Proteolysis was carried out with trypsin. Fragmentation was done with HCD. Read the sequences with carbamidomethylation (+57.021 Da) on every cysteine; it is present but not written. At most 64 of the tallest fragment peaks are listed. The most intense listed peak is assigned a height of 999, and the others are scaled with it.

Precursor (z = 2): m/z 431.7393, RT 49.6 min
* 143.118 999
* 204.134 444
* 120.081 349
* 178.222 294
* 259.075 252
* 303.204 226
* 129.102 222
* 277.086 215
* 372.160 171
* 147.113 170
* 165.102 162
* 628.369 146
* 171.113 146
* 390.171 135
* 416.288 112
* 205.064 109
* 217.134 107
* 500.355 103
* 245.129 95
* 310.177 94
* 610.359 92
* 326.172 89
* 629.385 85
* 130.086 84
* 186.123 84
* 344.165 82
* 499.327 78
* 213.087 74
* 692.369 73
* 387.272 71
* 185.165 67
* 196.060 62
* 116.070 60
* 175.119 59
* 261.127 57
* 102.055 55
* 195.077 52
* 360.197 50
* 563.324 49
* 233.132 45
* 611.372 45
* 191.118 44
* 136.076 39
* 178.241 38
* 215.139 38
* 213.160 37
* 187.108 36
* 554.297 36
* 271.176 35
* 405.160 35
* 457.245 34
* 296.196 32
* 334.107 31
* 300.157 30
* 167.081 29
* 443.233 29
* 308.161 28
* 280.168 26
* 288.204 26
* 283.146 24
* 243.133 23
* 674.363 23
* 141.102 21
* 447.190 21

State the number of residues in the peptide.
8 residues.

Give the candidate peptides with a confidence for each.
{"GLEM[Oxidation]LVGK": "99%"}

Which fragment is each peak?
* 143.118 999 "a2"
* 204.134 444 "y2"
* 120.081 349 "unassigned"
* 178.222 294 "unassigned"
* 259.075 252 "unassigned"
* 303.204 226 "y3"
* 129.102 222 "y1-H2O"
* 277.086 215 "unassigned"
* 372.160 171 "int. LEM[Oxidation]-H2O"
* 147.113 170 "y1"
* 165.102 162 "unassigned"
* 628.369 146 "y6-CH4SO"
* 171.113 146 "b2"
* 390.171 135 "int. LEM[Oxidation]"
* 416.288 112 "y4"
* 205.064 109 "unassigned"
* 217.134 107 "unassigned"
* 500.355 103 "unassigned"
* 245.129 95 "unassigned"
* 310.177 94 "unassigned"
* 610.359 92 "unassigned"
* 326.172 89 "unassigned"
* 629.385 85 "unassigned"
* 130.086 84 "y1-NH3"
* 186.123 84 "y2-H2O"
* 344.165 82 "unassigned"
* 499.327 78 "y5-CH4SO"
* 213.087 74 "unassigned"
* 692.369 73 "y6"
* 387.272 71 "unassigned"
* 185.165 67 "unassigned"
* 196.060 62 "unassigned"
* 116.070 60 "unassigned"
* 175.119 59 "unassigned"
* 261.127 57 "unassigned"
* 102.055 55 "immonium E"
* 195.077 52 "unassigned"
* 360.197 50 "int. M[Oxidation]LV"
* 563.324 49 "y5"
* 233.132 45 "unassigned"
* 611.372 45 "unassigned"
* 191.118 44 "unassigned"
* 136.076 39 "unassigned"
* 178.241 38 "unassigned"
* 215.139 38 "unassigned"
* 213.160 37 "unassigned"
* 187.108 36 "y2-NH3"
* 554.297 36 "unassigned"
* 271.176 35 "unassigned"
* 405.160 35 "unassigned"
* 457.245 34 "unassigned"
* 296.196 32 "unassigned"
* 334.107 31 "unassigned"
* 300.157 30 "b3"
* 167.081 29 "unassigned"
* 443.233 29 "unassigned"
* 308.161 28 "unassigned"
* 280.168 26 "unassigned"
* 288.204 26 "unassigned"
* 283.146 24 "unassigned"
* 243.133 23 "unassigned"
* 674.363 23 "y6-H2O"
* 141.102 21 "unassigned"
* 447.190 21 "b4"